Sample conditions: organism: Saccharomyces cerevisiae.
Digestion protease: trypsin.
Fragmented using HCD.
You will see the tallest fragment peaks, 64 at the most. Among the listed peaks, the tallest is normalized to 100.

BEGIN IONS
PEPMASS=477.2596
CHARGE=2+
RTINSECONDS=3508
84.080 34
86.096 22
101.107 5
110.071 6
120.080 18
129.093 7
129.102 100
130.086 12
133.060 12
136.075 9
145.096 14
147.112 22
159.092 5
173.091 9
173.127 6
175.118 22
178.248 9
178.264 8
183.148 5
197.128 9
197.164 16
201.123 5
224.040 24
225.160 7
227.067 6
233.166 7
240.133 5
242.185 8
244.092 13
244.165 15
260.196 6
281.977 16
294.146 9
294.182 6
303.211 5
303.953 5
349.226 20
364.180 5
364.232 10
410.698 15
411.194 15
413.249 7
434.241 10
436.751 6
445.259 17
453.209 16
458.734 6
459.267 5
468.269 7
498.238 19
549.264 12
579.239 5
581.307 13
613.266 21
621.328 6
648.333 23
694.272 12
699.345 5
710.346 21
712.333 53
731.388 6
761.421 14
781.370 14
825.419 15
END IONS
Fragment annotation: 147.112 y1 +K, 294.146 y2 +M(+15.99), 498.238 y4 +GF, 613.266 y5 +D, 712.333 y6 +V, 825.419 y7 +I, 242.185 b2 +KI, 129.102 y1-H2O, 130.086 y1-NH3, 434.241 y4-CH4SO, 549.264 y5-CH4SO, 648.333 y6-CH4SO, 761.421 y7-CH4SO, 225.160 b2-NH3, 101.107 a1, 445.259 precursor-CH4SO^2+, 84.080 imm(K-NH3), 86.096 imm(L/I), 120.080 imm(F)
First choice: KIVDGFM(+15.99)K (99%)
Mods: oxidation on M7
Chemical formula: C43H72N10O12S
Calculated mass: 952.5052 Da
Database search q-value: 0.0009
Measured neutral mass: 952.505 Da
Stretches of unproven order: G5-F6